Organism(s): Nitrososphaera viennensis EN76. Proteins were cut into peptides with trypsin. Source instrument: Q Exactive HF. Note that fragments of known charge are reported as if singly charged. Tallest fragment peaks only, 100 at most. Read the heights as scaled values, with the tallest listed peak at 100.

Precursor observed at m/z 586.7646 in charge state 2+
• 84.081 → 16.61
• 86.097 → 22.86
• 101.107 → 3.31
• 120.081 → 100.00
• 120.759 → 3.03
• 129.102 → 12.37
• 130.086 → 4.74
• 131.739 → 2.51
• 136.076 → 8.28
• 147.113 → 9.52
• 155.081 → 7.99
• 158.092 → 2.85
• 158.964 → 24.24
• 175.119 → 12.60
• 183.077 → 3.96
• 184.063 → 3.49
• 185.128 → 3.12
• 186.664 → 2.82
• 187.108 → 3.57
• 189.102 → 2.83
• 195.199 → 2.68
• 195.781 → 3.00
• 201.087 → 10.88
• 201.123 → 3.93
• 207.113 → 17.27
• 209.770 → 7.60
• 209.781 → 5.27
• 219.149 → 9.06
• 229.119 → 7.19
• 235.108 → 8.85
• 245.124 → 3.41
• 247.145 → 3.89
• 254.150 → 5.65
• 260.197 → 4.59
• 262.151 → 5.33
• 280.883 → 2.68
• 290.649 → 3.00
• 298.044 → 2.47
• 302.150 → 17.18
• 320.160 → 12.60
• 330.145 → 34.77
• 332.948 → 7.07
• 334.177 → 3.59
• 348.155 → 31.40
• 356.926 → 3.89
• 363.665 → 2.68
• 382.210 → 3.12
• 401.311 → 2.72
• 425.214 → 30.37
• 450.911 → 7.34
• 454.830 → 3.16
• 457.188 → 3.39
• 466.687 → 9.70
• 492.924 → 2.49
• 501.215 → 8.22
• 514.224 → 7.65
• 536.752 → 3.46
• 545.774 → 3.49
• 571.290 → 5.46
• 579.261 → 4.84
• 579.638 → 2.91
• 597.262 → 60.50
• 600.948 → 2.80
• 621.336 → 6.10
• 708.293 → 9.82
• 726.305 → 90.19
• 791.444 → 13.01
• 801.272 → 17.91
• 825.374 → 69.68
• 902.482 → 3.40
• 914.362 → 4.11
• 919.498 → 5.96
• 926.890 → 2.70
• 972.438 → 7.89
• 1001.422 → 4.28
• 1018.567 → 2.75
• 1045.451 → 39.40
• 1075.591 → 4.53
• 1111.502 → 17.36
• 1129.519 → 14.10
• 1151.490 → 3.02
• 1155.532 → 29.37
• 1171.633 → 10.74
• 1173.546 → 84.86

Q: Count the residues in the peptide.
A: Number of residues: 10.

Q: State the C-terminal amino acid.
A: R, arginine.

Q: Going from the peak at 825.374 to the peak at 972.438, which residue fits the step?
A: Gap 147.064: phenylalanine (F), residue mass 147.068.

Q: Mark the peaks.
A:
y1 175.119
y2 262.151
y3 425.214
y5 597.262
y6 726.305
y7 825.374
y8 972.438
b2 201.087
b3 348.155
y1-NH3 158.092
y2-NH3 245.124
y6-H2O 708.293
b2-H2O 183.077
b3-H2O 330.145
a3 320.160
int(VE-CO) 201.123
int(SF-CO) 207.113
int(FV-CO) 219.149
int(VE) 229.119
int(SF) 235.108
int(FV) 247.145
int(SFV) 334.177
imm. F 120.081
imm. Y 136.076

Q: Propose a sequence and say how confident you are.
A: (+42.01)-ASFVEGDYSR - very strong, 99%

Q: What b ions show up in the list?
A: b2 and b3.

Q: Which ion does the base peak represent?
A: m/z 120.081, ion imm. F, the immonium ion of phenylalanine.

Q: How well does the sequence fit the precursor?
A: The calculated m/z is 586.7646, so the error is +0.1 ppm.

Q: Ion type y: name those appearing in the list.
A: y1, y2, y3, y5, y6, y7 and y8.